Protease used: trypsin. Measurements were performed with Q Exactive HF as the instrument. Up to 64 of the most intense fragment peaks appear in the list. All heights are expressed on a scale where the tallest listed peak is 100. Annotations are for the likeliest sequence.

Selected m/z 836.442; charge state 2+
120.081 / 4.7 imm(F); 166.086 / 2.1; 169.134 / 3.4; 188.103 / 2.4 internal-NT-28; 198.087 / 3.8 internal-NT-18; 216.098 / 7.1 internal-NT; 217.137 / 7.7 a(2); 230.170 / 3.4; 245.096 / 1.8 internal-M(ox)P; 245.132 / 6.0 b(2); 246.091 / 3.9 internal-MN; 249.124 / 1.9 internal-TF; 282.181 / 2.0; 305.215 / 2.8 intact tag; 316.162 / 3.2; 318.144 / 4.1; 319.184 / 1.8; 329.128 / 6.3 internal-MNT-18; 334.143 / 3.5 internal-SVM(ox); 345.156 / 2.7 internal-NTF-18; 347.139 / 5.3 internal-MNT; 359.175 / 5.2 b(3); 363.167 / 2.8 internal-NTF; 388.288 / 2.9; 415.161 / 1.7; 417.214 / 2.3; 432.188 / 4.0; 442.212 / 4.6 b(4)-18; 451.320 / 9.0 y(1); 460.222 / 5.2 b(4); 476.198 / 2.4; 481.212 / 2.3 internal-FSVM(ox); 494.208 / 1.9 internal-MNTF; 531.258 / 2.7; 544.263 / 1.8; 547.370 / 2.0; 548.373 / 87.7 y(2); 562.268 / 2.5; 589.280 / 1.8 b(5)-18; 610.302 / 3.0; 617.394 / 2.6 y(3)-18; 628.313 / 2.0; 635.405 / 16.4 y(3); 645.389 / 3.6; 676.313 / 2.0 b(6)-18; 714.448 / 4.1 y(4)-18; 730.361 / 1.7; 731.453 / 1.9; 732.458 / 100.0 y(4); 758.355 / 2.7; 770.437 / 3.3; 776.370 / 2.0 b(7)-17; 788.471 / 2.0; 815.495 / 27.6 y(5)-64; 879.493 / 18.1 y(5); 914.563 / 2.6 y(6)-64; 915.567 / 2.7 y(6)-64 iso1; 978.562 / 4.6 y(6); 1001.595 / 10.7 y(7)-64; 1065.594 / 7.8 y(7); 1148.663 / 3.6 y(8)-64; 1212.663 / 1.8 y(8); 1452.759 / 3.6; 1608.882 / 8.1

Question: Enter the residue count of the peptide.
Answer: Its length is 12 residues.

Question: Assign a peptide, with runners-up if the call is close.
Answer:
#1 IMNTFSVM(ox)PSPK(tmtpro) - 0.99

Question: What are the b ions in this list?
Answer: b2, b3 and b4.

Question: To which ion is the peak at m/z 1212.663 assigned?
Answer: m/z 1212.663 is assigned as y(8), that is, the last 8 residues (FSVMPSPK), charge 1+.

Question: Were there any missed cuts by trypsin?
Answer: Zero missed sites.